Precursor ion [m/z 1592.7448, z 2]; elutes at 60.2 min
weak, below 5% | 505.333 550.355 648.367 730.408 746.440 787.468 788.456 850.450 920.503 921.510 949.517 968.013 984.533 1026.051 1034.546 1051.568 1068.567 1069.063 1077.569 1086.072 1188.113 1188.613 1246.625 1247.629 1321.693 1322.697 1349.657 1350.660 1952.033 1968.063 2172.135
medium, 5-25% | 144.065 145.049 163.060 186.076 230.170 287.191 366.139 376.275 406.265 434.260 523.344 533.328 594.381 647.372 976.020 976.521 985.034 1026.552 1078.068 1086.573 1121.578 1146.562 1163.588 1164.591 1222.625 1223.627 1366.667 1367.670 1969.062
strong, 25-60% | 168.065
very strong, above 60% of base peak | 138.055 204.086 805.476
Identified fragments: 376.275 [y1] | 523.344 [y2] | 594.381 [y3] | 805.476 [y5] | 920.503 [y6] | 1034.546 [y7] | 1121.578 [y8] | 1222.625 [y9] | 1321.693 [y10] | 287.191 [b1] | 434.260 [b2] | 533.328 [b3] | 647.372 [b4] | 746.440 [b5] | 1163.588 [b9] | 788.456 [y5-NH3] | 1146.562 [b9-NH3] | 406.265 [a2] | 505.333 [a3] | 138.055 [HexNAc fragment oxonium] | 144.065 [HexNAc fragment oxonium] | 168.065 [HexNAc-2H2O oxonium] | 186.076 [HexNAc-H2O oxonium] | 204.086 [HexNAc oxonium] | 366.139 [HexHexNAc oxonium] | 984.533 [Y0++] | 1086.072 [Y1++] | 1349.657 [Y4++] | 1968.063 [Y0] | 230.170 [cleaved tag] | 921.510 [y6 isotope] | 1164.591 [b9 isotope] | 1223.627 [y9 isotope] | 1322.697 [y10 isotope]
Possible peptides: {"[TMT6plex]-GFVN[Glycan:HexNAc2Hex5]VTSNDPNAFK[TMT6plex]": "90%"}
Modifications: a TMT 6/10/11-plex tag on the N-terminus, an N-glycan of composition HexNAc2Hex5 on N4 and a TMT 6/10/11-plex tag on K14 | Elemental formula: C129[13C]8H216N22[15N]2O61 | Theoretical neutral mass: 3183.4747 Da | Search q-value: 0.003 | Measured neutral mass: 3183.475 Da

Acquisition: Sample source (organism): Drosophila melanogaster. Sample details: material: embryos; time: 18-24 h after egg laying; extract: anti-HA immunoprecipitation; mixed conditions: BRWD3-HA IP and Oregon-R control IP, 3 replicates each. The protease used was trypsin. The peptide ions were fragmented by HCD; the mass spectrometer was Orbitrap Fusion.